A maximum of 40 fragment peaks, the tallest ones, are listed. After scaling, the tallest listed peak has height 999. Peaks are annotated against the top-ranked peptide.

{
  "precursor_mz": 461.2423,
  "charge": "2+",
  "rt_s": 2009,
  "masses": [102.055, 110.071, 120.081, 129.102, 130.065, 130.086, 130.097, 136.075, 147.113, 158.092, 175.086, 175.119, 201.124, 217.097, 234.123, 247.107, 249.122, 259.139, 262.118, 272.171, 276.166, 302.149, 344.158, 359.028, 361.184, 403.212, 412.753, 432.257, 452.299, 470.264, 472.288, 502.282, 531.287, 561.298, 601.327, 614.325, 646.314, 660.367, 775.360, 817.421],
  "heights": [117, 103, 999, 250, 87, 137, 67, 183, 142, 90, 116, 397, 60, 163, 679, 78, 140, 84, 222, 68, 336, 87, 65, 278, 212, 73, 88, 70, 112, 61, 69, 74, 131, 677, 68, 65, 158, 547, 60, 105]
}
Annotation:
* 175.119 = y1
* 276.166 = y2
* 561.298 = y5
* 660.367 = y6
* 262.118 = b2
* 361.184 = b3
* 646.314 = b6
* 158.092 = y1-NH3
* 259.139 = y2-NH3
* 344.158 = b3-NH3
* 234.123 = a2
* 102.055 = imm(E)
* 120.081 = imm(F)
Putative IDs:
  NFVVGETR (prob. 98%)
Modified residues: none
Formula: C40H64N12O13
Monoisotopic mass: 920.4716 Da
Error: -1.7 ppm
Bond coverage: 4 of 7
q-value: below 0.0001

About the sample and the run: Sampled organism(s): Drosophila melanogaster. Enzyme: trypsin. Note that the data were acquired on Q Exactive with HCD fragmentation.